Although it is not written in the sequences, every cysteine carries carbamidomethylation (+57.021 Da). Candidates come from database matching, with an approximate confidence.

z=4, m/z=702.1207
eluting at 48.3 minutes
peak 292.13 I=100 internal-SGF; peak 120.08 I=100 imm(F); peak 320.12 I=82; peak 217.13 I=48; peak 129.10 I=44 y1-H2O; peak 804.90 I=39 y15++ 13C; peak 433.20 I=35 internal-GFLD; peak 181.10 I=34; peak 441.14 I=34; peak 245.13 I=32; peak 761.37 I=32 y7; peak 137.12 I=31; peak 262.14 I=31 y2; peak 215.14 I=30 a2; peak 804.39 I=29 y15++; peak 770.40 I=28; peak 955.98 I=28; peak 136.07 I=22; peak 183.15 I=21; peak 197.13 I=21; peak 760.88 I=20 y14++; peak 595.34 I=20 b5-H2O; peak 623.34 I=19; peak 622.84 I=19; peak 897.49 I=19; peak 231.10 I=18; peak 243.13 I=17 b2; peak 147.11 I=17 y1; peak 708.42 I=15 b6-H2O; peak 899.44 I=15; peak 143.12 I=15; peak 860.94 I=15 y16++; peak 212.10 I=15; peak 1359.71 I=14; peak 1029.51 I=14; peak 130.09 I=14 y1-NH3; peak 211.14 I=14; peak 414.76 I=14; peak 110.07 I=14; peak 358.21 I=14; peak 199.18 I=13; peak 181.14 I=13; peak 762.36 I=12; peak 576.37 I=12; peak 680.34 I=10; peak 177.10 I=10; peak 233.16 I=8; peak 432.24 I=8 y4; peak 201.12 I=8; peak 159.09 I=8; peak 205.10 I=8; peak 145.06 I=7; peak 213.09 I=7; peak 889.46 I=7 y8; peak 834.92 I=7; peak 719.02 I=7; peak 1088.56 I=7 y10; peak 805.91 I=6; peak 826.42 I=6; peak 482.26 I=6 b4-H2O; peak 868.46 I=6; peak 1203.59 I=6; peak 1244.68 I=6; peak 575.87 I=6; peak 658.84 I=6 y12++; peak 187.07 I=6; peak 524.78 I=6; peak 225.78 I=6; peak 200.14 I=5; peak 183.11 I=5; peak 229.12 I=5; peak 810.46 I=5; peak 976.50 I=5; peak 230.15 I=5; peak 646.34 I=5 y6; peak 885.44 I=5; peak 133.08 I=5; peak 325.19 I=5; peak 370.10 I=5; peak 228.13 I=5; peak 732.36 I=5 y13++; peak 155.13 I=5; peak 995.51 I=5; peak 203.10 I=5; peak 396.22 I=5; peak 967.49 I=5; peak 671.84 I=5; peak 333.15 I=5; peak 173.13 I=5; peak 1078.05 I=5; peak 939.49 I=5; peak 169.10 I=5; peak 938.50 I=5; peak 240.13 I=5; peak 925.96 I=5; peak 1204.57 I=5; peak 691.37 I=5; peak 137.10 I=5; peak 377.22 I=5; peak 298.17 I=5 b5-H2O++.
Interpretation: ELKELLQTELSGFLDAQKDVDAVDK via the M+1 peak, probability 0.90
Backbone bonds with an ion: 13 of 24 | Protein: Protein S100-A1 (S100A1, P23297) | Position in protein: 33-57 | Protein's organism: Homo sapiens | Residues the ladder does not order: E1-L2, K3-E9, L14-D15, A16-Q17, V20-D21, A22-V23

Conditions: Source organism: Homo sapiens. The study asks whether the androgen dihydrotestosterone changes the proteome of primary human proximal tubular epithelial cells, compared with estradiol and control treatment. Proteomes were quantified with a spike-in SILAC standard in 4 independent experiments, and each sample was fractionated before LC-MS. Primary human proximal tubular epithelial cells treated with hormones; lysates mixed with heavy SILAC spike-in standard, digested, fractionated (about 9 fractions per sample), analysed by LC-MS/MS on a Q Exactive. The sample: material: primary proximal tubular epithelial cells; method: SILAC spike-in (heavy reference), Q Exactive. The method of fragmentation was HCD.